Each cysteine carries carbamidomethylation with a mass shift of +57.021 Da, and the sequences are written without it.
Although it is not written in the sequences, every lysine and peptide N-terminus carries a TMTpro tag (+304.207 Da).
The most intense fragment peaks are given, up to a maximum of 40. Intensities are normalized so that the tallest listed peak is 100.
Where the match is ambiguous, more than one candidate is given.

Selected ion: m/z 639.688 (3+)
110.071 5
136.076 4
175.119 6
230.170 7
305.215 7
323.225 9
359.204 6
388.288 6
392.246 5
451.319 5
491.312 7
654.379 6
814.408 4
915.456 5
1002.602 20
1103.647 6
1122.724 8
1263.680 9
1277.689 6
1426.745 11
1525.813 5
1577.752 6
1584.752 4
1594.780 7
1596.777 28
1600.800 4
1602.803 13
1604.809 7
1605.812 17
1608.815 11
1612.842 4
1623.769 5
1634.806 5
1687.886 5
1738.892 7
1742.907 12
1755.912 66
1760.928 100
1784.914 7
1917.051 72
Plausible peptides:
1. SVYCTPNKPSR - secure, 99%
Mods: only the fixed ones | Molecular formula: C71[13C]14H139N19[15N]4O24S | Cleavages seen: 7 of 10 | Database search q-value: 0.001 | Neutral mass: 1916.042 Da | Termini: one end was not made by the enzyme | Stretches of unproven order: P6-K8, P9-S10
Fragment annotation:
- 136.076: immonium Y
- 175.119: y1
- 305.215: whole tag
- 359.204: y3
- 392.246: b1
- 491.312: b2
- 654.379: b3
- 814.408: b4
- 915.456: b5
- 1002.602: y6
- 1103.647: y7
- 1263.680: y8
- 1426.745: y9
- 1525.813: y10
- 1917.051: precursor

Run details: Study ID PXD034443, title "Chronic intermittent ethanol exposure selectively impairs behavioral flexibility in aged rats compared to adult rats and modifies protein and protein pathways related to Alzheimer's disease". Sample organism: Rattus norvegicus. The sample: material: hippocampus; time: young adult (8 weeks old at start); tmt mix: ethanol gavage and water gavage rats; fraction: 12. Digestion of the proteins employed trypsin. Analysis was carried out on Q Exactive HF.